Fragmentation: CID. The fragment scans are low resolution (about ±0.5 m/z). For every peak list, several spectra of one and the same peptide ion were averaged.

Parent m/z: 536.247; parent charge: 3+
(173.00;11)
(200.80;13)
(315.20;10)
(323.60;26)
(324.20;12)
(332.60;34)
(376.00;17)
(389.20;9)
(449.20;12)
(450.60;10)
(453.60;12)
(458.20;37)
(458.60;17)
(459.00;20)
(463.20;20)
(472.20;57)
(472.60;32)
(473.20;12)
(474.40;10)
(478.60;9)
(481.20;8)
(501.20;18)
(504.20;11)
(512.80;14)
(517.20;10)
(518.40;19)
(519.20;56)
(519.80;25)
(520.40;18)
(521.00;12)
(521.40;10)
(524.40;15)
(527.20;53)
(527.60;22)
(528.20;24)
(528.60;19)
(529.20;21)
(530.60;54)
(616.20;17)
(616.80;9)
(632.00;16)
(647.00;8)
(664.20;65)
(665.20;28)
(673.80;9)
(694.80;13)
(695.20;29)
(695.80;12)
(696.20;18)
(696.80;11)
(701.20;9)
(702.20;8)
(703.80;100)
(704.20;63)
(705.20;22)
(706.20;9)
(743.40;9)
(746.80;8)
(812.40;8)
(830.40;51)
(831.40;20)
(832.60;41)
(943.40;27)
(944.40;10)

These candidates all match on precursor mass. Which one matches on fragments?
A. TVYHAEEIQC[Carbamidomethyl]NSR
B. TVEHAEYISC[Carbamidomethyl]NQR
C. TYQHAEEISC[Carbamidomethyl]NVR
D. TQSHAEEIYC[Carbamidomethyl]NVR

A
b and y ions matched in the spectrum: 14 for A, 8 for B, 2 for C and 2 for D.

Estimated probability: 99%
Identified fragments:
ion	m/z
y3	376.00
y5	664.20
y5^2	332.60
y6^2	389.20
y7^2	453.60
y8^2	518.40
y11^2	703.80
b4	501.20
b6	701.20
b7	830.40
b8	943.40
b8^2	472.20
b10^2	616.20
y5-17	647.00
b9-18^2	527.20
a2	173.00
precursor-18^3	530.60
y5+i	665.20
b7+i	831.40
b8+i	944.40